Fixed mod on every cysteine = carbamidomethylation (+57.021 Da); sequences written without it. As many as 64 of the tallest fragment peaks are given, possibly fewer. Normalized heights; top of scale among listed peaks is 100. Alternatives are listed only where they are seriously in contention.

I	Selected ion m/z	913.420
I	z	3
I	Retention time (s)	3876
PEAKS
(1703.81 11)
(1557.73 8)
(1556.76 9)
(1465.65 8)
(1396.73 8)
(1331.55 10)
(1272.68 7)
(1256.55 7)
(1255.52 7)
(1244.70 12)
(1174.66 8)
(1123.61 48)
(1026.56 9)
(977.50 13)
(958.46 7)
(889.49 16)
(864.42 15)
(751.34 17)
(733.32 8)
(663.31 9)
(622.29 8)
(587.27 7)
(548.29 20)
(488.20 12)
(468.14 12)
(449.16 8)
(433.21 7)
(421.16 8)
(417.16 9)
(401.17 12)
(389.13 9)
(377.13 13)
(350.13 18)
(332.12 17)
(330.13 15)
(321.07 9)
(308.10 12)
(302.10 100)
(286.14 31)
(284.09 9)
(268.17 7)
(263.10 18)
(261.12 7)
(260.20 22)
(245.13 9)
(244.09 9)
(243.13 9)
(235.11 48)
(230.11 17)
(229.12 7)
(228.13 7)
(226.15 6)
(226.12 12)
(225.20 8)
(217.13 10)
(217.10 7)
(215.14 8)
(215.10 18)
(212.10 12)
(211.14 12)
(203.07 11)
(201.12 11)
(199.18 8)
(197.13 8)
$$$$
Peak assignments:
- y2 +IK, 260.20
- y8, 889.49
- y9 +H, 1026.56
- y10 +P, 1123.61
- y12 +CL, 1396.73
- y13 +C, 1556.76
- y14 +F, 1703.81
- b3 +DAD, 302.10
- b4 +F, 449.16
- b3-18, 284.09
- VDA internal, 286.14
- DVD internal, 330.13
- DFS-18 internal, 332.12
- DFS internal, 350.13
- DVDA internal, 401.17
- SDVD internal, 417.16
- DAVF internal, 433.21
- FCC internal, 468.14
- PHGTTQ internal, 622.29
Top hit: DADFSDVDAVFCCLPHGTTQEIIK
ID confidence: highly likely
Elemental formula: C118H180N30O41S2 | Calculated mass: 2737.2364 Da | Bonds covered: 9 of 23 | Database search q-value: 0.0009 | Observed mass: 2737.238 Da | Order not fixed by the main ion series: D1-D3, S5-V10, C13-L14, G17-I22, I23-K24

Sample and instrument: Digestion protease: trypsin. Spectra were acquired by HCD fragmentation.